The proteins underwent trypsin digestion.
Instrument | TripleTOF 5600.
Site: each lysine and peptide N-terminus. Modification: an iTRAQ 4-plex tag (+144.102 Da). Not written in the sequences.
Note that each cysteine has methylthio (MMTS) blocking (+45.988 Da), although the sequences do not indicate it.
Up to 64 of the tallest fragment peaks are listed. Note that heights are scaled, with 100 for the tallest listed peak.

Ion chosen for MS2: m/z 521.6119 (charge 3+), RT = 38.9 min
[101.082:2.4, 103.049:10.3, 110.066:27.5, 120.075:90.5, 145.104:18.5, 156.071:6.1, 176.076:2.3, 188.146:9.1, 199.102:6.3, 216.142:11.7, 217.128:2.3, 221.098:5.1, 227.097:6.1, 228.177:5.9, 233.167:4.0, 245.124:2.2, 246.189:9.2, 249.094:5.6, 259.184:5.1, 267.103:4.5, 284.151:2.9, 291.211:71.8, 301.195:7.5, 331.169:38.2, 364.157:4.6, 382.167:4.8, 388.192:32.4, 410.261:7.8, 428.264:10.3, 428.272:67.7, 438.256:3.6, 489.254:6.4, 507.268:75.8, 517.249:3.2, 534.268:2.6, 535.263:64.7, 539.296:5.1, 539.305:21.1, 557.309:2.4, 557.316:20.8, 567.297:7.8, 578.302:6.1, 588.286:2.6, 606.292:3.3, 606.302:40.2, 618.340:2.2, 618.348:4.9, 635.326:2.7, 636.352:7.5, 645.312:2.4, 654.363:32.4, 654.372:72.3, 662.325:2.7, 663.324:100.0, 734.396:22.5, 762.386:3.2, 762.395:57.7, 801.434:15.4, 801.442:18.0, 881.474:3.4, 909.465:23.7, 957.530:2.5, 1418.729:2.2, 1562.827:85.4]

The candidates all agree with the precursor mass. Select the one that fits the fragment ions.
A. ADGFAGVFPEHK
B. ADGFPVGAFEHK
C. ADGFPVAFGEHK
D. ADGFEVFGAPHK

Option A.

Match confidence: near certain, 99%
Labelled peaks: 291.211 = y1, 428.272 = y2, 557.316 = y3, 654.372 = y4, 801.434 = y5, 957.530 = y7, 331.169 = b2, 388.192 = b3, 535.263 = b4, 606.302 = b5, 663.324 = b6, 762.386 = b7, 909.465 = b8, 410.261 = y2-H2O, 539.305 = y3-H2O, 636.352 = y4-H2O, 517.249 = b4-H2O, 588.286 = b5-H2O, 645.312 = b6-H2O, 507.268 = a4, 578.302 = a5, 635.326 = a6, 734.396 = a7, 1562.827 = p